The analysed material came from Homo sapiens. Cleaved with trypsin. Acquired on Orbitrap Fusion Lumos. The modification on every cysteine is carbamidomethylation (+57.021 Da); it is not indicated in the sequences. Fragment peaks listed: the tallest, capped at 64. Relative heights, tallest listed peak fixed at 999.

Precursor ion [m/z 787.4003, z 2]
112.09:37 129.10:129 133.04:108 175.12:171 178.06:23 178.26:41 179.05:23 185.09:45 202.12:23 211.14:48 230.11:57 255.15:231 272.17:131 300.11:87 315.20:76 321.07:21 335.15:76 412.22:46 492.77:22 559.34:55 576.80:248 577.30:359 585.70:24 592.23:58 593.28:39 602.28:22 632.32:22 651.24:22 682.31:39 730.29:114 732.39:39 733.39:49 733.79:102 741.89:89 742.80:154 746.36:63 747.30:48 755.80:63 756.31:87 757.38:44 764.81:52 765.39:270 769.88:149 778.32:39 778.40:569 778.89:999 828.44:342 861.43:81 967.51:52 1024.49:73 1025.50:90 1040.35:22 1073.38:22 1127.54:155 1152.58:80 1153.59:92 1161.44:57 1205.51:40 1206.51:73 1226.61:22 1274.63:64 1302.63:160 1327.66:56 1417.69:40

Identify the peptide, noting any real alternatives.
QTTVCRPVTCVPR
Est. probability: 99%
Other possibilities: -

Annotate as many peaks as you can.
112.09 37 immonium R-NH3
129.10 129 n/a
133.04 108 immonium C(cam)
175.12 171 y1
178.06 23 n/a
178.26 41 n/a
179.05 23 n/a
185.09 45 n/a
202.12 23 a2
211.14 48 n/a
230.11 57 b2
255.15 231 y2-NH3
272.17 131 y2
300.11 87 n/a
315.20 76 n/a
321.07 21 n/a
335.15 76 n/a
412.22 46 b4-H2O
492.77 22 y8 2+
559.34 55 n/a
576.80 248 n/a
577.30 359 n/a
585.70 24 n/a
592.23 58 n/a
593.28 39 b10-H2O 2+
602.28 22 b10 2+
632.32 22 y5
651.24 22 n/a
682.31 39 n/a
730.29 114 n/a
732.39 39 n/a
733.39 49 n/a
733.79 102 n/a
741.89 89 n/a
742.80 154 n/a
746.36 63 b6
747.30 48 n/a
755.80 63 n/a
756.31 87 n/a
757.38 44 n/a
764.81 52 n/a
765.39 270 n/a
769.88 149 n/a
778.32 39 n/a
778.40 569 precursor-H2O 2+
778.89 999 precursor-NH3 2+
828.44 342 y7
861.43 81 n/a
967.51 52 y8-NH3
1024.49 73 n/a
1025.50 90 n/a
1040.35 22 n/a
1073.38 22 n/a
1127.54 155 y9-NH3
1152.58 80 n/a
1153.59 92 n/a
1161.44 57 n/a
1205.51 40 n/a
1206.51 73 n/a
1226.61 22 y10-NH3
1274.63 64 a11
1302.63 160 b11
1327.66 56 y11-NH3
1417.69 40 n/a

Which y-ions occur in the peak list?
y1, y2, y5, y7 and y8.

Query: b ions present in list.
b2, b6, b10 and b11.

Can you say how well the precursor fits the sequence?
Theory gives m/z 787.4005; the error is then -0.3 ppm.

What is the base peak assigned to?
m/z 778.89 is due to precursor-NH3 2+, that is, the whole peptide after loss of ammonia.